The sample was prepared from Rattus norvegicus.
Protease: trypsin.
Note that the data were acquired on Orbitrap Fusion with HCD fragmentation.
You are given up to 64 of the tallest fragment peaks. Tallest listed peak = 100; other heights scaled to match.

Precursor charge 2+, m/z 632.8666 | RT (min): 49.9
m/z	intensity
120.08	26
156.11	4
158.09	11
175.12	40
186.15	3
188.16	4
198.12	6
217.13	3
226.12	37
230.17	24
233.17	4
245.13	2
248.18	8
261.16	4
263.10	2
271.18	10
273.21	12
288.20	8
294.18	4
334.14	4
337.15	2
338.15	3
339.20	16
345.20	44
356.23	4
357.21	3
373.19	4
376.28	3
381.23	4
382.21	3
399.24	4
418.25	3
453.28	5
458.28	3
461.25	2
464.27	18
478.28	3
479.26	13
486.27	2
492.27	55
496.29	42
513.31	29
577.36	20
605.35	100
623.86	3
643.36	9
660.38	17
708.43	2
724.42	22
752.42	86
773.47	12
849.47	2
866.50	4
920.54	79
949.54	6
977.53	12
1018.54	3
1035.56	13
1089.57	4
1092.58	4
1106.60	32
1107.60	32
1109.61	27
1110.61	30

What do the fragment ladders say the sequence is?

With m/z 632.8666 and charge 2+, the precursor has a neutral mass of 1263.719 Da.

The y-ion series, read from the C-terminus, with a start of 19.018 (water plus a proton):
y1 175.12: +156.10 = R
y2 288.20: +113.08 = L/I
y4 513.31: +225.11 = a gap consistent with P + Q
y5 660.38: +147.07 = F
y6 773.47: +113.09 = L/I
y7 920.54: +147.07 = F
From the final y ion to the whole peptide (MH+): 344.19 = D with the terminal +229.16

Reading from the N-terminal end, the b series starts at a proton (1.007):
b1 345.20: +344.19 = D with the terminal +229.16
b2 492.27: +147.07 = F
b3 605.35: +113.08 = L/I
b4 752.42: +147.07 = F
b5 849.47: +97.05 = P
b6 977.53: +128.06 = Q
MH+ minus water minus the last b ion: 269.19 = a gap consistent with L/I + R

This spectrum was matched to [+229.1629]-DFLFPQLR, which has a computed mass of 1263.718 Da. The steps do not tell L from I, so the letters chosen there are not shown by the ladders.

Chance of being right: 99%
Annotated peaks: 175.12 (y1), 288.20 (y2), 513.31 (y4), 660.38 (y5), 773.47 (y6), 920.54 (y7), 345.20 (b1), 492.27 (b2), 605.35 (b3), 752.42 (b4), 849.47 (b5), 977.53 (b6), 158.09 (y1-17), 271.18 (y2-17), 399.24 (y3-17), 496.29 (y4-17), 643.36 (y5-17), 464.27 (a2), 577.36 (a3), 724.42 (a4), 949.54 (a6), 623.86 (p-18^2+), 198.12 (int(PQ-28)), 217.13 (int(FP-28)), 226.12 (int(PQ)), 233.17 (int(FL-28)), 245.13 (int(FP)), 261.16 (int(FL)), 339.20 (int(PQL)), 373.19 (int(FPQ)), 486.27 (int(LFPQ)), 120.08 (Imm-F), 230.17 (cleaved tag)